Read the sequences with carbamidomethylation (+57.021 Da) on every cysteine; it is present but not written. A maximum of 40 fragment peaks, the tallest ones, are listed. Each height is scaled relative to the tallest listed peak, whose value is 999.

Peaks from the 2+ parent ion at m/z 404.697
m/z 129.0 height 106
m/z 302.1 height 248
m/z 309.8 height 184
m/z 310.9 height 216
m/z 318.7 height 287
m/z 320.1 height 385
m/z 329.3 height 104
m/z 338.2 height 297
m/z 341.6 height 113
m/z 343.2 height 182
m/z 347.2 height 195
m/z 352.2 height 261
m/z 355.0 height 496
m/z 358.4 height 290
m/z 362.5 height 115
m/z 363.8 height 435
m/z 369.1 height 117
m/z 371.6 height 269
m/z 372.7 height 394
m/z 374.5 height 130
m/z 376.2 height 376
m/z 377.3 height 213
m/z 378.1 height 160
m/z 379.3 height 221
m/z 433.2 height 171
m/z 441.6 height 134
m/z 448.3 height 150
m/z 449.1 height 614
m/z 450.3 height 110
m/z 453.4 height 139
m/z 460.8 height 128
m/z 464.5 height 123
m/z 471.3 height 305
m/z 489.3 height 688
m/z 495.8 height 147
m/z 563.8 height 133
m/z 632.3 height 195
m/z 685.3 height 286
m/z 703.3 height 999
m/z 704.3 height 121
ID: DGM(+15.99)LKAAS
Match confidence: very high
Mods: oxidation on M3; Explained intensity: 39%; Bonds covered: 6 of 7; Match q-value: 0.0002
What each peak is: b3-H2O (302.1); y6^2+ (318.7); b3 (320.1); y7^2+ (347.2); y4 (376.2); b4 (433.2); y5 (489.3); b6 (632.3); b7-H2O (685.3); b7 (703.3); b7 13C (704.3)

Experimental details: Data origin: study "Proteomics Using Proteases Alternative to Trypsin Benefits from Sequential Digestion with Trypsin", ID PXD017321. Organism: Schizosaccharomyces pombe OY26. Sample details: strain: oy26; material: whole cell lysate; extract: in-gel digest with AspN. The proteins had been digested by Asp-N. Instrument: LTQ Orbitrap Elite, CID. The fragment scans are low resolution (about ±0.5 m/z).